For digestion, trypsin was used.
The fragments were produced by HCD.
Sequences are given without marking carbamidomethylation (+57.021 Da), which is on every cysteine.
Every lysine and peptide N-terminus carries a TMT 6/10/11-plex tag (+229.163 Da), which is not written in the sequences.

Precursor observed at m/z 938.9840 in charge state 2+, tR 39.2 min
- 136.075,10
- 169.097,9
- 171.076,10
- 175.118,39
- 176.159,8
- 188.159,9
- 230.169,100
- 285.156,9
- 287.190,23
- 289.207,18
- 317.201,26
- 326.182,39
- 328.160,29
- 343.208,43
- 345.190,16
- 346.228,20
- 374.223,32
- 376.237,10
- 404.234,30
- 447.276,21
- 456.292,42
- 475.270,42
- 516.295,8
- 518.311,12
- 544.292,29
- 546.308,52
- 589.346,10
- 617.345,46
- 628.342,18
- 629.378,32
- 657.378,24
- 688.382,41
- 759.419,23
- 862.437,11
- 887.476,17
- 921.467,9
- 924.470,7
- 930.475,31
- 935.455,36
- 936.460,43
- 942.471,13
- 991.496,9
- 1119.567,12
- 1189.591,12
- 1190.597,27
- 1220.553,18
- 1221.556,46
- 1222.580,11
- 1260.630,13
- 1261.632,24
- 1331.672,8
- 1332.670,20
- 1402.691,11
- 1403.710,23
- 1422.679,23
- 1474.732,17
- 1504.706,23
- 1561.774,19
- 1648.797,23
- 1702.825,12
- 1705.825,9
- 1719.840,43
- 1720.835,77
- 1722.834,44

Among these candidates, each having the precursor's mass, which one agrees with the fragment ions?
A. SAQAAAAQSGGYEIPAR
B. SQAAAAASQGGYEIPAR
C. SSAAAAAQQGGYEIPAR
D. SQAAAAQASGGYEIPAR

C, which is SSAAAAAQQGGYEIPAR.

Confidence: almost certain, 99%
Fragment annotation: 136.075 is Y immonium; 175.118 is y_1; 230.169 is cleaved tag; 285.156 is int. AAAA; 289.207 is a_1; 317.201 is b_1; 326.182 is y_3-17; 328.160 is int. AQQ; 343.208 is y_3; 376.237 is a_2; 404.234 is b_2; 447.276 is a_3; 456.292 is y_4; 475.270 is b_3; 518.311 is a_4; 546.308 is b_4; 589.346 is a_5; 617.345 is b_5; 688.382 is b_6; 759.419 is b_7; 862.437 is y_8; 887.476 is b_8; 930.475 is p-17^2; 1189.591 is y_11; 1260.630 is y_12; 1331.672 is y_13; 1402.691 is y_14